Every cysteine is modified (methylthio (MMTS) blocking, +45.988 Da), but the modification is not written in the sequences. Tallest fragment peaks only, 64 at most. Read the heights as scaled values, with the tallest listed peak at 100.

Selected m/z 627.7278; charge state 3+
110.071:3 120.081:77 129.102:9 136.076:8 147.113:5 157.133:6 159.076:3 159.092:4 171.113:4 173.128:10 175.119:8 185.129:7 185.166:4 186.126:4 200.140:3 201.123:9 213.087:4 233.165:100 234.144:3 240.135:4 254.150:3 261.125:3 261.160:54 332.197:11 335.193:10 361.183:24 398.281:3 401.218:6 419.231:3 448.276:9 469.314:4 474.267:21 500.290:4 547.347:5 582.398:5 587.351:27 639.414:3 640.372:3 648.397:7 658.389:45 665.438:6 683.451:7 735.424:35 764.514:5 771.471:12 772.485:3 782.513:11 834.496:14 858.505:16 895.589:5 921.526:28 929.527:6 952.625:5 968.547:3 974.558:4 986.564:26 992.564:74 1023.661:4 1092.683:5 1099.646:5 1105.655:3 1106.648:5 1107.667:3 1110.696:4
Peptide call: GKLVALTVLGASLALLGER
Chance of being right: 0.99
PTMs: none; Molecular formula: C85H153N23O24; Calculated monoisotopic mass: 1880.1459 Da; Error: +8.3 ppm; Explained intensity: 31%; Bonds covered: 15 of 18; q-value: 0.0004; Species: Rattus norvegicus; Stretches of unproven order: G1-K2, L3-V4, G17-E18
Identified fragments:
175.12: y1
186.13: b2
361.18: y3
398.28: b4
469.31: b5
474.27: y4
582.40: b6
587.35: y5
640.37: y6-H2O
658.39: y6
665.44: b7-H2O
683.45: b7
771.47: y7
782.51: b8
858.51: y8
895.59: b9
952.63: b10
968.55: y10-H2O
986.56: y10
1023.66: b11
1092.68: b12-H2O
1099.65: y11
1110.70: b12
Another precursor seems to contribute: FLASVSTVLTSK (2+, m/z 626.87): y1 147.11, y2 234.14, b2 261.16, b3 332.20, y3 335.19, b4 419.23, y4 448.28, y5 547.35, y6 648.40, y7 735.42, y8 834.50, y9 921.53, y10 992.56

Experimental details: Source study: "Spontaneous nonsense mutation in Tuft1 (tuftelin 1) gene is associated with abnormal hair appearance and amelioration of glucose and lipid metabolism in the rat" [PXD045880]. Sampled organism(s): Rattus norvegicus. Recorded for this sample: strain: BXH6 recombinant inbred; material: liver; genotype: wild type. Cleavage enzyme: trypsin. MS2 spectra: HCD, acquired on Orbitrap Exploris 480.